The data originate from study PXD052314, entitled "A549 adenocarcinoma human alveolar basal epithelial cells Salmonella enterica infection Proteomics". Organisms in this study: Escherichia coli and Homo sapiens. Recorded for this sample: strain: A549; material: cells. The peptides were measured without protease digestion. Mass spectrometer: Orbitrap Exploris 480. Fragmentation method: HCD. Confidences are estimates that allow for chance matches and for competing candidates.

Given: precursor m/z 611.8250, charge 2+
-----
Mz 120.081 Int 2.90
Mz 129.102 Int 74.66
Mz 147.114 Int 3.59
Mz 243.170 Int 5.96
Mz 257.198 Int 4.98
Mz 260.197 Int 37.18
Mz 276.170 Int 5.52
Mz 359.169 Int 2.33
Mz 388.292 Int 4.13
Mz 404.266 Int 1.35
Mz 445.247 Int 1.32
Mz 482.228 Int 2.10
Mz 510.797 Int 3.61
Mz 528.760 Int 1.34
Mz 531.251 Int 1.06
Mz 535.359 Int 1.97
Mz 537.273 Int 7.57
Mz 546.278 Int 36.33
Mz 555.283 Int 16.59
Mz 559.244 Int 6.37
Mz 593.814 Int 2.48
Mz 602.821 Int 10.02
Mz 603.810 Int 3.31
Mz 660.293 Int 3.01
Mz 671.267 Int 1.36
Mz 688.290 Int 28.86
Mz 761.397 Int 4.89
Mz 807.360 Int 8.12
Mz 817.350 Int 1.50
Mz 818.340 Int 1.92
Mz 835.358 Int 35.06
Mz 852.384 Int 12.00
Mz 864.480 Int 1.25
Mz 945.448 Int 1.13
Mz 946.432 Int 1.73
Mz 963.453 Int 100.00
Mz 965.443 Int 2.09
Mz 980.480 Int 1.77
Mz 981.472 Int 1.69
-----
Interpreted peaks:
  120.081 F immonium
  243.170 y2-17
  257.198 int KK
  260.197 y2
  276.170 int FK
  359.169 b3
  388.292 y3
  404.266 int FKK
  482.228 b8^2
  510.797 y8^2
  531.251 a5
  535.359 y4
  537.273 b9-18^2
  546.278 b9^2
  559.244 b5
  602.821 parent-18^2
  660.293 a6
  671.267 b6-17
  688.290 b6
  807.360 a7
  817.350 b7-18
  818.340 b7-17
  835.358 b7
  864.480 y7
  945.448 b8-18
  946.432 b8-17
  963.453 b8
Possible peptides:
* SDRAEEFKKL	firm
PTMs: none
Molecular formula: C53H87N15O18
Calculated monoisotopic mass: 1221.6354 Da
Mass error: +0.1 ppm
Matched intensity: 72%
Bonds covered: 7 of 9
Protein: Peroxiredoxin-1 (PRDX1, Q06830)
Location: 60-69
Protein's organism: Homo sapiens
Neutral mass: 1221.635 Da